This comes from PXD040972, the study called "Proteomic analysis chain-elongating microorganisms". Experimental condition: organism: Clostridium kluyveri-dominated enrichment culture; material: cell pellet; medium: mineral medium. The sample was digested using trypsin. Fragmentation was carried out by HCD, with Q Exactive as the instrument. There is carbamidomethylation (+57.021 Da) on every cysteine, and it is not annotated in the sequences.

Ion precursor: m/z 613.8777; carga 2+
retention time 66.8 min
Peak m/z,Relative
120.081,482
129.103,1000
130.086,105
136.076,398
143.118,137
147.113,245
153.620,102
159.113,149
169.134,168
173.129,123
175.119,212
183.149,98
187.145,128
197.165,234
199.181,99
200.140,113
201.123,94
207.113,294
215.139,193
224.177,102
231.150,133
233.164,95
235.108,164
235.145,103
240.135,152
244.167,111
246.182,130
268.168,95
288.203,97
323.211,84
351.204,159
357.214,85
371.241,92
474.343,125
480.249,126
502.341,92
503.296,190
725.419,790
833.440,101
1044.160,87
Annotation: 147.113 y1; 246.182 y2; 725.419 y7; 502.341 b4; 129.103 y1-18; 130.086 y1-17; 357.214 y3-18; 224.177 b2-18; 371.241 b3-18; 474.343 a4; 351.204 int. PGPV; 480.249 int. PGPVE; 120.081 Imm-F
Peptide call: KLFIPGPVEVK, very likely
PTMs: none; Formula: C60H99N13O14; Theoretical neutral mass: 1225.7434 Da; Share of listed intensity explained: 47%; Bonds covered: 3 of 10; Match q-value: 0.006; Order not shown by the fragments: K1-I4, P5-E9